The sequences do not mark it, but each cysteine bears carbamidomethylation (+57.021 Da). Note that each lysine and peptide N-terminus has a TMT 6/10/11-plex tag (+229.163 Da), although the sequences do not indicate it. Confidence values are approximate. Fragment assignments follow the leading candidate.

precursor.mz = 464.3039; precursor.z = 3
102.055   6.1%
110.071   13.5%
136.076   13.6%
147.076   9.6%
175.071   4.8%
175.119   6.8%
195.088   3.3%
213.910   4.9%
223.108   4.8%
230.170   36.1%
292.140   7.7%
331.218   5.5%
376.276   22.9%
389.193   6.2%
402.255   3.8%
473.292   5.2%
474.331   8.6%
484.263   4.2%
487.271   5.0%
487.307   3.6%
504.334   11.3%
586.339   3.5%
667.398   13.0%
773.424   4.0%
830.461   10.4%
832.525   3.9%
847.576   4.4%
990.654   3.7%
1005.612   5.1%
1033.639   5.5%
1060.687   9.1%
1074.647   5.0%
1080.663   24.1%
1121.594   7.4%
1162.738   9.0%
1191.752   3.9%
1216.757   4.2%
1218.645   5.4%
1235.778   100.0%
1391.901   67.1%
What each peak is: y1 376.276 | y4 847.576 | y7 1060.687 | b1 331.218 | b2 402.255 | b3 473.292 | whole tag 230.170
ID: TAAAGGKK [90%]
Molecular formula: C53[13C]12H114N13[15N]3O16; Calculated mass: 1389.8912 Da; Precursor mass error: -1.0 ppm; Intensity explained: 18%; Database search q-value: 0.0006; Protein match: Histone H1.10 (H1-10, Q92522); Residues: 189-196; Species: Homo sapiens; Residues whose order the peaks leave open: G5-K7

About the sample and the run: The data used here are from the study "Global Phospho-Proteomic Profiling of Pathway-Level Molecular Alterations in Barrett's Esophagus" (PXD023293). organism=Homo sapiens. Sample conditions: material: esophageal biopsy; multiplexed: Barrett's esophagus, paired adjacent normal and non-Barrett's control biopsies. The enzyme used for digestion was trypsin. The mass spectrometer used for acquisition was Q Exactive HF-X. Note that fragments of known charge are reported as if singly charged.